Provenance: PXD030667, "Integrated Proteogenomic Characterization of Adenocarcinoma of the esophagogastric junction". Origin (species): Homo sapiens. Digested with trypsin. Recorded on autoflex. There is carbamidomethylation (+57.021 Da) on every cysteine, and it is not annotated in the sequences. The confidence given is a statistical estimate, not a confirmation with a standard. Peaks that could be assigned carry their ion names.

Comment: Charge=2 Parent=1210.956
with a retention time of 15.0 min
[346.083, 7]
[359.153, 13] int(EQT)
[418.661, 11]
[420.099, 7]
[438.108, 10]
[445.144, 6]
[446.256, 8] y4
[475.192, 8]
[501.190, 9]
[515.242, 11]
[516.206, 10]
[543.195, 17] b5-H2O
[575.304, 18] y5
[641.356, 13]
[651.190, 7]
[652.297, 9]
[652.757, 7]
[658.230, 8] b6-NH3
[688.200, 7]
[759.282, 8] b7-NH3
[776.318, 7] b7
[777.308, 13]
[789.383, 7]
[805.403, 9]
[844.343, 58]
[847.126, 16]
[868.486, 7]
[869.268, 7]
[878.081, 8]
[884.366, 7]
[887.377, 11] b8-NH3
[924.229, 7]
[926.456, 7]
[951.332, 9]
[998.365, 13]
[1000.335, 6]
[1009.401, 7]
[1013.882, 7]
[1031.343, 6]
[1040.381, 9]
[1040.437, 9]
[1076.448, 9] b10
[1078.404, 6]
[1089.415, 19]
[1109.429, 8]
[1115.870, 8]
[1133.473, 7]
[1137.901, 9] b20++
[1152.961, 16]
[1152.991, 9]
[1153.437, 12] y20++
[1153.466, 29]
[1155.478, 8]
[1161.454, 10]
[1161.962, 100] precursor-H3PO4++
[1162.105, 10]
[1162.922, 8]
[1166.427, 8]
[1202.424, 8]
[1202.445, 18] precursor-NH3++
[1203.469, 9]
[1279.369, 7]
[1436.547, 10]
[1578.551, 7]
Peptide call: DEQTSNTKGDDDEES(ph)DEEAVK (moderate)
Measured neutral mass: 2419.897 Da